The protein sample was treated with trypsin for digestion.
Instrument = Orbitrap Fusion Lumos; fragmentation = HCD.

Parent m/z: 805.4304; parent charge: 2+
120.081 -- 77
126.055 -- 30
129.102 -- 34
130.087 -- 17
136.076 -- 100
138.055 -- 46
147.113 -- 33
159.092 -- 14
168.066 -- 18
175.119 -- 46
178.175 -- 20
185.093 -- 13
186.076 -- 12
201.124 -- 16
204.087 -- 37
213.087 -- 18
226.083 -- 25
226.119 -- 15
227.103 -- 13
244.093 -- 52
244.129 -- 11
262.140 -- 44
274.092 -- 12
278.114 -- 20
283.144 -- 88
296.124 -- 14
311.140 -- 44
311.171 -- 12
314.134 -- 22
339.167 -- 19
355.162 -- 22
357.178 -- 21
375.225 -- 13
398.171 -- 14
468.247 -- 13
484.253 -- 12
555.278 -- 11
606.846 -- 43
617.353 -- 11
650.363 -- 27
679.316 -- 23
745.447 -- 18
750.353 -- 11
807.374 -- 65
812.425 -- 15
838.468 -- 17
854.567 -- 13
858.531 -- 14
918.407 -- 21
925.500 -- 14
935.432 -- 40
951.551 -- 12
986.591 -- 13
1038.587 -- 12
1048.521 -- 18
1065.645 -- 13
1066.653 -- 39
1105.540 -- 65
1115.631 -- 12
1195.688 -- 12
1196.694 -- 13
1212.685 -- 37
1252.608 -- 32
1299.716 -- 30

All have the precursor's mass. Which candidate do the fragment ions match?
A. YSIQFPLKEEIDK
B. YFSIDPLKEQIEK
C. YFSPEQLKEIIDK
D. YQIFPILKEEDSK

Candidate C, YFSPEQLKEIIDK.

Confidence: almost certain, 99%
What each peak is:
120.081 imm(F)
129.102 y(1)-H2O
130.087 y(1)-NH3
136.076 imm(Y)
147.113 y(1)
185.093 internal SP
227.103 internal PE
244.129 y(2)-H2O
262.140 y(2)
283.144 a(2)
296.124 internal SPE-H2O
311.140 b(2)
314.134 internal SPE
355.162 internal PEQ
375.225 y(3)
398.171 b(3)
468.247 internal PEQL
606.846 y(10)^2
617.353 y(5)
650.363 y(11)^2
745.447 y(6)
858.531 y(7)
986.591 y(8)
1115.631 y(9)
1212.685 y(10)
1299.716 y(11)